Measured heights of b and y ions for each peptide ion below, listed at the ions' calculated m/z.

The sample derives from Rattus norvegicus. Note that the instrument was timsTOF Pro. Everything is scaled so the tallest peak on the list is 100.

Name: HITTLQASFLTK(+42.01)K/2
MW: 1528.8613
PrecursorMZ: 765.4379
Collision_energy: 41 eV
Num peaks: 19
251.15 23 b2
317.22 35 y2
418.27 94 y3
453.25 92 b4
531.35 50 y4
566.33 98 b5
678.42 55 y5
694.39 41 b6
765.43 24 b7
765.45 100 y6
836.49 45 y7
852.46 25 b8
964.55 42 y8
1077.63 48 y9
1112.61 50 b10
1178.68 45 y10
1213.66 39 b11
1279.73 25 y11
1383.76 19 b12

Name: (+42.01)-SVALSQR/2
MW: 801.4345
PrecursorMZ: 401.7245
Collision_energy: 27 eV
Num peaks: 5
390.21 88 y3
500.27 39 b5
503.29 100 y4
574.33 26 y5
673.40 31 y6

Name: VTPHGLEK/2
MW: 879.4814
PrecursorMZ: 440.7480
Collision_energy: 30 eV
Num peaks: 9
201.12 13 b2
276.16 31 y2
389.24 15 y3
446.26 100 y4
492.26 3 b5
583.32 41 y5
680.37 43 y6
734.38 12 b7
781.42 10 y7

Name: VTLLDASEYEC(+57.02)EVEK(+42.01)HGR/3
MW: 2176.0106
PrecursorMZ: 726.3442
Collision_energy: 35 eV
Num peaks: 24
232.14 57 y2
314.21 60 b3
369.20 44 y3
384.21 36 y6^2
427.29 53 b4
539.30 14 y4
542.32 50 b5
593.27 66 y9^2
613.36 37 b6
668.35 34 y5
674.80 62 y10^2
739.32 65 y11^2
767.42 32 y6
782.84 45 y12^2
818.36 100 y13^2
829.43 16 b8
875.87 84 y14^2
896.46 72 y7
932.41 99 y15^2
988.95 51 y16^2
1039.48 47 y17^2
1056.49 25 y8
1185.53 41 y9
1348.59 13 y10

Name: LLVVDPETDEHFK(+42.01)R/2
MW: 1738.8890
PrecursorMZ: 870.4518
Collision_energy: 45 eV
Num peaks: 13
227.18 65 b2
326.24 56 b3
540.34 23 b5
629.35 62 y4
758.39 32 y5
873.42 63 y6
974.47 55 y7
982.51 41 b9
1103.51 45 y8
1200.56 77 y9
1315.59 100 y10
1414.66 21 y11
1513.73 53 y12